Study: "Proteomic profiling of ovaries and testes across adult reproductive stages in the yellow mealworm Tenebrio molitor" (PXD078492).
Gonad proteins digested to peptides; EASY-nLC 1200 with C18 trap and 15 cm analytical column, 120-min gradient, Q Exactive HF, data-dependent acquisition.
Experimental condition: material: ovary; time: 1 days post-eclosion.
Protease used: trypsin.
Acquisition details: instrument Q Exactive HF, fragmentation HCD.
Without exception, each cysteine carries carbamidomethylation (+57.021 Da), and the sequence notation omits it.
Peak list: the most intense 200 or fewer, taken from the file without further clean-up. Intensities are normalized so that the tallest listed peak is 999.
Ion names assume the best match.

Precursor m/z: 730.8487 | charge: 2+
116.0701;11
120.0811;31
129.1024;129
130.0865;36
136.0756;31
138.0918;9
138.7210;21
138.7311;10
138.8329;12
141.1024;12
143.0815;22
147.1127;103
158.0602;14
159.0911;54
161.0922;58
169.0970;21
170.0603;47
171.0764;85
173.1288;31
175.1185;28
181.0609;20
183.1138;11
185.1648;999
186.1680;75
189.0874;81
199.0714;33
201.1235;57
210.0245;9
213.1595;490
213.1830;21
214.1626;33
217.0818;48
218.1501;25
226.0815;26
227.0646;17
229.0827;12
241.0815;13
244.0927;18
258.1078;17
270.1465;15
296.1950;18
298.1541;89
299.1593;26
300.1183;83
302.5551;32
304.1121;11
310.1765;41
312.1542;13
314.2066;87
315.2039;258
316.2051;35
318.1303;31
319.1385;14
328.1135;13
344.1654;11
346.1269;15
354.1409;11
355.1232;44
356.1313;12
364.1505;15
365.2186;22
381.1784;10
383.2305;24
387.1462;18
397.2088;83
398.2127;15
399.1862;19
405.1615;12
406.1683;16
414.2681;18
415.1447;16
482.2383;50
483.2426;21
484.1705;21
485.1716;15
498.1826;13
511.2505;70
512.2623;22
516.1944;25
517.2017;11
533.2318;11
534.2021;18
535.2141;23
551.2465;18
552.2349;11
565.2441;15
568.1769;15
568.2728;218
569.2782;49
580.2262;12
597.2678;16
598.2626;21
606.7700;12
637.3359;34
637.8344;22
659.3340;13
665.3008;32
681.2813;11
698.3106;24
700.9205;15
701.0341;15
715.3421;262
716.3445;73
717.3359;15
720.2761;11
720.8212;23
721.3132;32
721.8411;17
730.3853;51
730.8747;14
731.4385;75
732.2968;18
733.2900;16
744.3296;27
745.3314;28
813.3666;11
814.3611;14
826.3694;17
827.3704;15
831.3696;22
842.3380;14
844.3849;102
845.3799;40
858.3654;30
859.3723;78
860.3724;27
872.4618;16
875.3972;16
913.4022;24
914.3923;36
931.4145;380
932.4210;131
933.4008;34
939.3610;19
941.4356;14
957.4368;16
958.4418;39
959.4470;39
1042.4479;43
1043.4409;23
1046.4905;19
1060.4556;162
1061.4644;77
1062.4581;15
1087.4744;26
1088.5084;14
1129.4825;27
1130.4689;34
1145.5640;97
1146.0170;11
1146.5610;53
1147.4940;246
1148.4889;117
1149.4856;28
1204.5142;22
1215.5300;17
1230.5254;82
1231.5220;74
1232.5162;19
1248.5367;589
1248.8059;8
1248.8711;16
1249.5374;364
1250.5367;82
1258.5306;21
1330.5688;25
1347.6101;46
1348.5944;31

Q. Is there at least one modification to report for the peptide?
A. Negative.

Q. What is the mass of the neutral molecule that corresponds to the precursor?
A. It comes to 1459.683 Da, via (m/z − 1.00728) × 2.

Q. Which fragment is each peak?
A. imm F 120.0811 | y1-H2O 129.1024 | y1-NH3 130.0865 | imm Y 136.0756 | y1 147.1127 | internal TS-CO 161.0922 | internal TS-H2O 171.0764 | internal VT-CO 173.1288 | internal VT-H2O 183.1138 | a2 185.1648 | a2 M+1 186.1680 | internal TS 189.0874 | internal SE-H2O 199.0714 | internal VT 201.1235 | b2 213.1595 | b2 M+1 214.1626 | internal SE 217.0818 | b3-H2O 296.1950 | internal TSE-H2O 300.1183 | internal SES 304.1121 | y2 310.1765 | b3 314.2066 | internal TSE 318.1303 | internal FGN 319.1385 | internal ESE-H2O 328.1135 | internal ESE 346.1269 | internal SEF 364.1505 | b4-H2O 383.2305 | y3 397.2088 | y3 M+1 398.2127 | internal TSES 405.1615 | y4 511.2505 | y5-NH3 551.2465 | y10-H2O^2+ 565.2441 | y5 568.2728 | y5 M+1 569.2782 | y12-H2O^2+ 665.3008 | y6-NH3 698.3106 | y6 715.3421 | y6 M+1 716.3445 | prec-H2O^2+ 721.8411 | y7-H2O 826.3694 | y7-H2O M+1 827.3704 | y7 844.3849 | y8-H2O 913.4022 | y8-NH3 914.3923 | y8 931.4145 | y8 M+1 932.4210 | y9-H2O 1042.4479 | y9 1060.4556 | y9 M+1 1061.4644 | y10-H2O 1129.4825 | y10-NH3 1130.4689 | y10 1147.4940 | y10 M+1 1148.4889 | y10 M+2 1149.4856 | y11-H2O 1230.5254 | y11-H2O M+1 1231.5220 | y11-H2O M+2 1232.5162 | y11 1248.5367 | y11 M+1 1249.5374 | y11 M+2 1250.5367 | y12-NH3 1330.5688 | y12 1347.6101

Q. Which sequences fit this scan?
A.
  IVTSESEFGNSYK (0.99)

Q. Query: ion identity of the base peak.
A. The m/z 185.1648 peak is a2, meaning the first 2 residues (IV), charge 1+, minus CO.